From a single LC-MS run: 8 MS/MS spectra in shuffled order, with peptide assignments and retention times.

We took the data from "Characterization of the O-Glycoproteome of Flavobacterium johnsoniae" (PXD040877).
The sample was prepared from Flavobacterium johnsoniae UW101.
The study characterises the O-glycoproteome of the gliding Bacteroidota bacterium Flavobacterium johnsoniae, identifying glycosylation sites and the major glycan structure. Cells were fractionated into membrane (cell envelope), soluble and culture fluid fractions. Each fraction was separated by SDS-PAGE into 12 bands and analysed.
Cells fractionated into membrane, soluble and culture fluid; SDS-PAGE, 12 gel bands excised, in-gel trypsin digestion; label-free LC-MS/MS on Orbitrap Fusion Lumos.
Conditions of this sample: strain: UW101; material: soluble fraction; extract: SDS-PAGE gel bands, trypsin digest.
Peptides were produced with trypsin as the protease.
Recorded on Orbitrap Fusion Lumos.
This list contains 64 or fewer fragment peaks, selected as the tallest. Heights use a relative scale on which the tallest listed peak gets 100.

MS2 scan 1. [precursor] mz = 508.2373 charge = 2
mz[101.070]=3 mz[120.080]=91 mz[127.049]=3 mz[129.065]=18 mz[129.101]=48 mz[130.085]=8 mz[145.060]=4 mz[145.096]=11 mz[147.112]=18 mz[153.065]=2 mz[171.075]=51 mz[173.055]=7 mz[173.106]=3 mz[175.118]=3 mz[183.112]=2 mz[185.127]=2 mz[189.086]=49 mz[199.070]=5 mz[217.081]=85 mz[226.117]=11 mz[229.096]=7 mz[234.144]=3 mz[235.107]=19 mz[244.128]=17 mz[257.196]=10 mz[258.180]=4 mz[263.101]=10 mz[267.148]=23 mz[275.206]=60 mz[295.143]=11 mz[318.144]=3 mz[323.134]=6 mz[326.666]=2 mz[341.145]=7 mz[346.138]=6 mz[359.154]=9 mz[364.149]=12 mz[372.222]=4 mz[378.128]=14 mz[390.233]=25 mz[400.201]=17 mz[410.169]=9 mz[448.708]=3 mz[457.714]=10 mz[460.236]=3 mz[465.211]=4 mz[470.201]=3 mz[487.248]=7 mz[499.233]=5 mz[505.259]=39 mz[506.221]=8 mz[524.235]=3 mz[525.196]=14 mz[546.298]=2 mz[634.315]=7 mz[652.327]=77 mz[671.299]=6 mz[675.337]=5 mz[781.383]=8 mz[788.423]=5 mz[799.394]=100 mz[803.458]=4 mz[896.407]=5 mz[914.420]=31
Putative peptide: TDFFDDKK [0.99]
Fragment ions: 147.11: y1, 275.21: y2, 390.23: y3, 505.26: y4, 652.33: y5, 326.67: y5²⁺, 799.39: y6, 400.20: y6²⁺, 914.42: y7, 457.71: y7²⁺, 217.08: b2, 364.15: b3, 129.10: y1-H2O, 130.09: y1-NH3, 257.20: y2-H2O, 258.18: y2-NH3, 372.22: y3-H2O, 487.25: y4-H2O, 244.13: y4-H2O²⁺, 634.32: y5-H2O, 781.38: y6-H2O, 896.41: y7-H2O, 448.71: y7-H2O²⁺, 199.07: b2-H2O, 346.14: b3-H2O, 189.09: a2, 499.23: precursor-H2O²⁺, 235.11: DF-CO internal, 263.10: DF internal, 267.15: FF-CO internal, 295.14: FF internal, 359.15: DDK internal, 378.13: FDD internal, 410.17: DFF internal, 506.22: FDDK internal, 525.20: DFFD internal, 120.08: immonium F
tR = 24.2 min

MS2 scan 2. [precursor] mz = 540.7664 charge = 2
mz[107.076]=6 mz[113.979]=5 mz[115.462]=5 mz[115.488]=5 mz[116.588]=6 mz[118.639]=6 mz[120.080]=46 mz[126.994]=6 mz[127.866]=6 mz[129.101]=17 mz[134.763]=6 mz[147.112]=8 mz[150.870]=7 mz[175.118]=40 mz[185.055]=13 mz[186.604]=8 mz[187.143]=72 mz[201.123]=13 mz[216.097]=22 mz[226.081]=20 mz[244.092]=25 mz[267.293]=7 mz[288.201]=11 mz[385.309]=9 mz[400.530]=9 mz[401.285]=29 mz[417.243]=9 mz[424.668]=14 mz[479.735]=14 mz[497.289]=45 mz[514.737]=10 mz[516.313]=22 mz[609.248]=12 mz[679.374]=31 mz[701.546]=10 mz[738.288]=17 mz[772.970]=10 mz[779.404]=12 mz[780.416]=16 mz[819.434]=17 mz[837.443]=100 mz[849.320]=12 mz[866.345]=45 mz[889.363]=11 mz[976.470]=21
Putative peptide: NEGTYDLIR [0.99]
Fragment ions: 175.12: y1, 288.20: y2, 401.29: y3, 516.31: y4, 679.37: y5, 780.42: y6, 837.44: y7, 244.09: b2, 819.43: y7-H2O, 226.08: b2-H2O, 216.10: a2
tR = 28.9 min

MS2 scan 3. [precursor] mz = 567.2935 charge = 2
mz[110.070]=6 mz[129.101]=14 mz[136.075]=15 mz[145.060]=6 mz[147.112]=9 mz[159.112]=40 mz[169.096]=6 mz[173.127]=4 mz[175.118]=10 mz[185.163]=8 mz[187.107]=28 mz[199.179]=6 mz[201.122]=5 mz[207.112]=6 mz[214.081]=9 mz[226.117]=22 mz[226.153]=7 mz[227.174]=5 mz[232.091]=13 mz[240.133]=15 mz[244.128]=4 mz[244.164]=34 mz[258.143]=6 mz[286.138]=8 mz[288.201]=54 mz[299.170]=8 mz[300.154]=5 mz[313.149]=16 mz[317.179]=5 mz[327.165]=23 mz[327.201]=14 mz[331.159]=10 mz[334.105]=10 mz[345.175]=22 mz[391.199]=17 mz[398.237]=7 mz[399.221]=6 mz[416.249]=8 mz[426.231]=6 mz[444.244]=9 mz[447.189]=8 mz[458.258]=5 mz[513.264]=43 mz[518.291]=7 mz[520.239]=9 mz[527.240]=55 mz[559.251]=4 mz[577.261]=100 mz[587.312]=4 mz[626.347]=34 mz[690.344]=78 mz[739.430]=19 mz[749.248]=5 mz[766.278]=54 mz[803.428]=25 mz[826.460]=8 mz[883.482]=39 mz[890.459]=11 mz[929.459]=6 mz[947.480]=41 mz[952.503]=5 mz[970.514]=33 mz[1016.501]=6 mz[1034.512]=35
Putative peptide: VSGSLIGEM[+15.9949]PK [0.99]
Fragment ions: 147.11: y1, 244.16: y2, 391.20: y3, 520.24: y4, 577.26: y5, 690.34: y6, 803.43: y7, 890.46: y8, 947.48: y9, 1034.51: y10, 187.11: b2, 244.13: b3, 331.16: b4, 444.24: b5, 129.10: y1-H2O, 226.15: y2-H2O, 327.20: y3-CH4SO, 513.26: y5-CH4SO, 559.25: y5-H2O, 626.35: y6-CH4SO, 739.43: y7-CH4SO, 826.46: y8-CH4SO, 883.48: y9-CH4SO, 970.51: y10-CH4SO, 1016.50: y10-H2O, 169.10: b2-H2O, 226.12: b3-H2O, 313.15: b4-H2O, 426.23: b5-H2O, 159.11: a2, 416.25: a5, 145.06: SG internal, 173.13: SL-CO internal, 199.18: LI-CO internal, 201.12: SL internal, 214.08: SGS-H2O internal, 227.17: LI internal, 232.09: SGS internal, 240.13: GSL-H2O internal, 258.14: GSL internal, 300.15: IGE internal, 334.11: GEM[+15.9949] internal, 345.18: SGSL internal, 447.19: IGEM[+15.9949] internal
tR = 25.6 min

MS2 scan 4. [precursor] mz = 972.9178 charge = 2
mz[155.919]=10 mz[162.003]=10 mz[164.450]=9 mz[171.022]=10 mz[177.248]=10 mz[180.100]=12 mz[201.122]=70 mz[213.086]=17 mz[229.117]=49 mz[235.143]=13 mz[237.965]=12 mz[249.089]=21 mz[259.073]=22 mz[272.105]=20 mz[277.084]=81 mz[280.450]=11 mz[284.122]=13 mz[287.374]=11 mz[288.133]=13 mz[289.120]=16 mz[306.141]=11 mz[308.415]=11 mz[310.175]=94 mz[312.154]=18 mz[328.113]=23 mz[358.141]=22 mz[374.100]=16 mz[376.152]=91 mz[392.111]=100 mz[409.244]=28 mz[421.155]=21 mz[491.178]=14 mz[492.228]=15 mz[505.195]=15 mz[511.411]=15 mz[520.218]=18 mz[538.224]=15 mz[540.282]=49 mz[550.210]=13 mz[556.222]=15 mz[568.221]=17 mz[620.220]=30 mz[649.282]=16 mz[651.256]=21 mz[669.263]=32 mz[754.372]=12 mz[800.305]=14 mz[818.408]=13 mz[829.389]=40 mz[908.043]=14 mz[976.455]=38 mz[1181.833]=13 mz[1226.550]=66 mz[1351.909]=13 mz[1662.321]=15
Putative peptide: DLM[+15.9949]EDVSYFGTMMVYK [0.99]
Fragment ions: 310.18: y2, 409.24: y3, 540.28: y4, 829.39: y7, 976.46: y8, 1226.55: y10, 229.12: b2, 376.15: b3, 505.20: b4, 620.22: b5, 312.15: b3-CH4SO, 358.14: b3-H2O, 556.22: b5-CH4SO, 201.12: a2, 249.09: M[+15.9949]E-CO internal, 259.07: M[+15.9949]E-H2O internal, 277.08: M[+15.9949]E internal, 288.13: FGT-H2O internal, 306.14: FGT internal, 374.10: M[+15.9949]ED-H2O internal, 392.11: M[+15.9949]ED internal, 421.16: GTMM internal, 491.18: M[+15.9949]EDV internal
tR = 46.2 min

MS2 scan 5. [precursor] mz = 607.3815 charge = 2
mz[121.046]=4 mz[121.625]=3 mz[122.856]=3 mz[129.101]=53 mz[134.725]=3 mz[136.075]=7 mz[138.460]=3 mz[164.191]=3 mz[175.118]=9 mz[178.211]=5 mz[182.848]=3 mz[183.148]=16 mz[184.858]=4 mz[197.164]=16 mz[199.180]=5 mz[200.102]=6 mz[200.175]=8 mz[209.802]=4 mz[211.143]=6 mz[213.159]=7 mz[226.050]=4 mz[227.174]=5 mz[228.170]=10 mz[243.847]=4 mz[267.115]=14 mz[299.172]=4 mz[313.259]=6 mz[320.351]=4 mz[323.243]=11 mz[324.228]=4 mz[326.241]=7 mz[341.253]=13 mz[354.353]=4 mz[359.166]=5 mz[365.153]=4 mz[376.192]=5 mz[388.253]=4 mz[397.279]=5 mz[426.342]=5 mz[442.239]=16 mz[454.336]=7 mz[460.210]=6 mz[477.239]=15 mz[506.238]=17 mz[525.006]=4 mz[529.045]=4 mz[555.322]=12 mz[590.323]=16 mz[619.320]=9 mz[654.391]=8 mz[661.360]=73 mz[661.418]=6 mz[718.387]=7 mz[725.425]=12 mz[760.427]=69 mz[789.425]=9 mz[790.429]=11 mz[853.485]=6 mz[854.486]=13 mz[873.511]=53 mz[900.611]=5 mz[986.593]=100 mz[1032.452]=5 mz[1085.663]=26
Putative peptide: KVLLVAITSNR [0.99]
Fragment ions: 175.12: y1, 376.19: y3, 477.24: y4, 590.32: y5, 661.36: y6, 760.43: y7, 873.51: y8, 986.59: y9, 1085.66: y10, 228.17: b2, 341.25: b3, 454.34: b4, 359.17: y3-NH3, 460.21: y4-NH3, 211.14: b2-NH3, 323.24: b3-H2O, 324.23: b3-NH3, 200.18: a2, 313.26: a3, 426.34: a4, 199.18: LL-CO internal, 213.16: VL internal, 227.17: LL internal, 326.24: VLL internal, 397.28: LLVA internal
Further peaks fit a co-eluting peptide: MYQAVLPSM[+15.9949]R [z=2] - 506.24: y4, 619.32: y5, 718.39: y6, 789.43: y7
tR = 28.3 min

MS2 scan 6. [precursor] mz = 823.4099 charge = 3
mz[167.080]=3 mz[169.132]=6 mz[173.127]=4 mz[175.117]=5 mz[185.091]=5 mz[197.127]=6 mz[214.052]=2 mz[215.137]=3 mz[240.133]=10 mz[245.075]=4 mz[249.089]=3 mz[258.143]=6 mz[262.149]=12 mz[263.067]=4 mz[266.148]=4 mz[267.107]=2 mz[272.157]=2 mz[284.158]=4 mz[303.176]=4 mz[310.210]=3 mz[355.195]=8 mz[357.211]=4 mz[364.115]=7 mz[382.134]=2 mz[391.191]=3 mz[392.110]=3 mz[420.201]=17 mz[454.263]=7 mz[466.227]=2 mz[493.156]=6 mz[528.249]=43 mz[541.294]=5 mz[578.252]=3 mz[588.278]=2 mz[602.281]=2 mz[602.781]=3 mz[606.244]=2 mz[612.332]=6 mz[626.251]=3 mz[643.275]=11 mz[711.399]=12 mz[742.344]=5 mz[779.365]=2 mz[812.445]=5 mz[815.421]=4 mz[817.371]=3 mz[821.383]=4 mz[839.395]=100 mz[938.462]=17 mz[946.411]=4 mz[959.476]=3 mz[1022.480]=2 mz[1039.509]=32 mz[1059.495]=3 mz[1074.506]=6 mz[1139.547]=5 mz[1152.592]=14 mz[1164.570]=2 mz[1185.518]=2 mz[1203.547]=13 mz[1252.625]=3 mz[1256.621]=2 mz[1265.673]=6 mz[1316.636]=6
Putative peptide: KEPSVAVTM[+15.9949]DELLTVPVDHESR [0.99]
Fragment ions: 175.12: y1, 262.15: y2, 391.19: y3, 528.25: y4, 643.28: y5, 742.34: y6, 839.40: y7, 420.20: y7²⁺, 938.46: y8, 1039.51: y9, 1152.59: y10, 1265.67: y11, 258.14: b2, 355.20: b3, 541.29: b5, 612.33: b6, 711.40: b7, 812.45: b8, 959.48: b9, 1074.51: b10, 1203.55: b11, 602.28: b11²⁺, 1316.64: b12, 815.42: b15²⁺, 626.25: y5-NH3, 821.38: y7-H2O, 1022.48: y9-NH3, 240.13: b2-H2O, 1139.55: b11-CH4SO, 1252.63: b12-CH4SO, 167.08: PS-H2O internal, 169.13: VP-CO internal, 185.09: PS internal, 197.13: VP internal, 215.14: LT internal, 245.08: DE internal, 249.09: TM[+15.9949] internal, 263.07: M[+15.9949]D internal, 266.15: PSV-H2O internal, 267.11: HE internal, 272.16: AVT internal, 284.16: PSV internal, 357.21: SVAV internal, 364.12: TM[+15.9949]D internal, 382.13: DHE internal, 392.11: M[+15.9949]DE internal, 454.26: PSVAV internal, 493.16: TM[+15.9949]DE internal, 578.25: PVDHE internal, 602.78: b11²⁺ 13C
tR = 31.8 min

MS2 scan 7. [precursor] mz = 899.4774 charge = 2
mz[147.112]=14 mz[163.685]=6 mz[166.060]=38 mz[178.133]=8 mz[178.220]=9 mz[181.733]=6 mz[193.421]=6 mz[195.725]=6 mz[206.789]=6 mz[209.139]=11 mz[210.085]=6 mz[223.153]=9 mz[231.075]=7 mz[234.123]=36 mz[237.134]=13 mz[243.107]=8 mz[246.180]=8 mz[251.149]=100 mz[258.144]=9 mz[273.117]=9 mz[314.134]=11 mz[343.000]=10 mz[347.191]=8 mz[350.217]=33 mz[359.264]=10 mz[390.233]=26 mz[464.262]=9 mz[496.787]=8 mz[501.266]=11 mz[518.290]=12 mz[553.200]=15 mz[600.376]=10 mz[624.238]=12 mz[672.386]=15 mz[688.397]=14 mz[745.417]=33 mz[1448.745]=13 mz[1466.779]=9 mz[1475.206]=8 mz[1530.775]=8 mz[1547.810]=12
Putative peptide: IHVNQFNSIGGIQSGVK [0.99]
Fragment ions: 147.11: y1, 246.18: y2, 390.23: y4, 518.29: y5, 688.40: y7, 745.42: y8, 1448.75: y14, 1547.81: y15, 251.15: b2, 350.22: b3, 464.26: b4, 501.27: y5-NH3, 1530.78: y15-NH3, 223.15: a2, 209.14: HV-CO internal, 237.13: HV internal, 243.11: NQ internal, 258.14: SIG internal, 273.12: QSG internal
tR = 29.6 min

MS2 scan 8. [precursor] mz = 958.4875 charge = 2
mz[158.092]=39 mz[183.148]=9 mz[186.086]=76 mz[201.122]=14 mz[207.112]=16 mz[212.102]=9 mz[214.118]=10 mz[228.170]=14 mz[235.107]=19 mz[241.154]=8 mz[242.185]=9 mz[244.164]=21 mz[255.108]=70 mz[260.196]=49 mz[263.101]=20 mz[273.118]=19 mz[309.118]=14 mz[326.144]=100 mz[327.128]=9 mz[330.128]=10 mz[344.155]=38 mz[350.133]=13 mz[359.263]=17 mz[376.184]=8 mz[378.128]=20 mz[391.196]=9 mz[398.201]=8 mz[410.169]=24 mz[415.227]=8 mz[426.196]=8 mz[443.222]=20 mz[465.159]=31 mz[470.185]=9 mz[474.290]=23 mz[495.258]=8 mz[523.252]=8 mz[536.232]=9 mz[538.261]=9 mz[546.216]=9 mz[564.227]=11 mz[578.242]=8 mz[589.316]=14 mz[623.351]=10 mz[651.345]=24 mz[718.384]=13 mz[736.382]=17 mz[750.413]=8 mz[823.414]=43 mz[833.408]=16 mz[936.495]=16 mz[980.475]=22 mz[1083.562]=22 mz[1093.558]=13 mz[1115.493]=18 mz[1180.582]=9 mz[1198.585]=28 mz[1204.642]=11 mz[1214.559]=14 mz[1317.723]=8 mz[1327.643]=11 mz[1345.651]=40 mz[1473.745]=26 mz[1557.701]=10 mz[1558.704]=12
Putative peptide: NASAVKFDFISFDDVLK [0.99]
Fragment ions: 260.20: y2, 359.26: y3, 474.29: y4, 589.32: y5, 736.38: y6, 823.41: y7, 936.50: y8, 1083.56: y9, 1198.59: y10, 1345.65: y11, 1473.75: y12, 186.09: b2, 273.12: b3, 344.16: b4, 443.22: b5, 718.38: b7, 833.41: b8, 980.48: b9, 1093.56: b10, 1180.58: b11, 1327.64: b12, 1557.70: b14, 242.19: y2-H2O, 255.11: b3-H2O, 326.14: b4-H2O, 327.13: b4-NH3, 426.20: b5-NH3, 158.09: a2, 415.23: a5, 201.12: IS internal, 207.11: SF-CO internal, 228.17: VK internal, 235.11: SF internal, 263.10: FD internal, 330.13: DDV internal, 350.13: SFD internal, 376.18: DFI internal, 378.13: FDD internal, 391.20: KFD internal, 410.17: FDF internal, 465.16: SFDD internal, 495.26: FISF internal, 523.25: FDFI internal, 538.26: KFDF internal, 1558.70: b14 13C
tR = 41.7 min